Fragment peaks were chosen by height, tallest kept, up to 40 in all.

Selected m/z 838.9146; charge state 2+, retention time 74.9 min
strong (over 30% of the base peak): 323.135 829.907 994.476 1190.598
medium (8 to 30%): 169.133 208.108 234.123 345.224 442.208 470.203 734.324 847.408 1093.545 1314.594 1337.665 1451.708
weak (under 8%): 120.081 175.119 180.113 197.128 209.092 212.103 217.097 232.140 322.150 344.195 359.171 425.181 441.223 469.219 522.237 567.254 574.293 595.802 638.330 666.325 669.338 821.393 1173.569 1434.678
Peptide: QPNFPVFLC(+57.02)NDLGR, 99%
PTMs: carbamidomethylation on C9 | Formula: C75H113N21O21S | Monoisotopic mass: 1675.8141 Da | Precursor error: +0.3 ppm | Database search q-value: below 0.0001 | Observed mass: 1675.815 Da
Interpreted peaks: 120.081 = immonium F, 169.133 = int(PV-CO), 175.119 = y1, 197.128 = int(PV), 208.108 = b2-H2O, 209.092 = b2-NH3, 212.103 = int(PN), 232.140 = y2, 322.150 = b3-H2O, 323.135 = b3-NH3, 344.195 = int(FPV), 345.224 = y3, 359.171 = int(PNF), 469.219 = b4-H2O, 470.203 = b4-NH3, 567.254 = b5-NH3, 574.293 = y5, 595.802 = y10 2+, 666.325 = b6-NH3, 669.338 = y11 2+, 734.324 = y6, 829.907 = precursor-H2O 2+, 847.408 = y7, 994.476 = y8, 1093.545 = y9, 1173.569 = y10-NH3, 1190.598 = y10, 1314.594 = b11-H2O, 1337.665 = y11, 1434.678 = y12-NH3, 1451.708 = y12

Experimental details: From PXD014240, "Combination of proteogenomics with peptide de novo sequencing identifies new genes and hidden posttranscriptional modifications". The sample was prepared from Sordaria macrospora. Sample details: strain: R19027 (wild type); genotype: wild type; genome: PRJNA391581; material: mycelium; time: 7 days; medium: BMM liquid medium; method: trypsin digestion, pH 8. Proteolysis was carried out with trypsin.